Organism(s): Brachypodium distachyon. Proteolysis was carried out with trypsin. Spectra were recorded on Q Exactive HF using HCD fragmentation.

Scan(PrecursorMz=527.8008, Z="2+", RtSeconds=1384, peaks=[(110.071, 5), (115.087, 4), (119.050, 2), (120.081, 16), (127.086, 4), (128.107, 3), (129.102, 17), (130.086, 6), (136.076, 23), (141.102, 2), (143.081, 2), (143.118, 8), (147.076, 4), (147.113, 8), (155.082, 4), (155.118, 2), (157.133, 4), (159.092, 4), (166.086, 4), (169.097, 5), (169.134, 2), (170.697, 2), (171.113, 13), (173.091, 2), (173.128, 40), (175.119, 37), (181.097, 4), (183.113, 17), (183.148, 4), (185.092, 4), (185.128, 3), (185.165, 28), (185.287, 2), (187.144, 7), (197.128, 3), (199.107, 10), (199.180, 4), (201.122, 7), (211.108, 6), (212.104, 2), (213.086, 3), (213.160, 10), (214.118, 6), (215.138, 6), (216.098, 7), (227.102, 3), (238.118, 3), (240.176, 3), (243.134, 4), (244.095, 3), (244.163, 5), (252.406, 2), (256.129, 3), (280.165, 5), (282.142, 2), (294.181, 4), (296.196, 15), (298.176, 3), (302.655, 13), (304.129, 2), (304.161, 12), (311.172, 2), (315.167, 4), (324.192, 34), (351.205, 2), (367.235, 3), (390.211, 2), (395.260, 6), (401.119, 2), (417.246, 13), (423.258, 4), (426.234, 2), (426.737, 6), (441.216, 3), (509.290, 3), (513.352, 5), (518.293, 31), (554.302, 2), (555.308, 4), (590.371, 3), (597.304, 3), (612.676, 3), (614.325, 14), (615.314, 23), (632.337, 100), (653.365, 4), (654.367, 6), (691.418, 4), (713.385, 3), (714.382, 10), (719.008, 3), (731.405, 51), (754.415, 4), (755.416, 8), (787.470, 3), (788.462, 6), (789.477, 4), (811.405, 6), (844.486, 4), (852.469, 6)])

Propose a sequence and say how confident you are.
(-17.03)-QVIVNTLER, 0.99

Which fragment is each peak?
175.119 (y1); 304.161 (y2); 417.246 (y3); 518.293 (y4); 632.337 (y5); 731.405 (y6); 844.486 (y7); 211.108 (b2); 324.192 (b3); 423.258 (b4); 614.325 (y5-H2O); 615.314 (y5-NH3); 714.382 (y6-NH3); 183.113 (a2); 296.196 (a3); 185.165 (internal VI-CO); 187.144 (internal TL-CO); 197.128 (internal TL-H2O); 213.160 (internal VI); 214.118 (internal VN); 215.138 (internal TL); 216.098 (internal NT); 243.134 (internal LE); 315.167 (internal VNT)
Looks chimeric with: SIPTVLM(+15.99)FK (2+), giving 147.113 (y1); 201.122 (b2); 294.181 (y2); 298.176 (b3); 441.216 (y3); 554.302 (y4); 653.365 (y5); 754.415 (y6)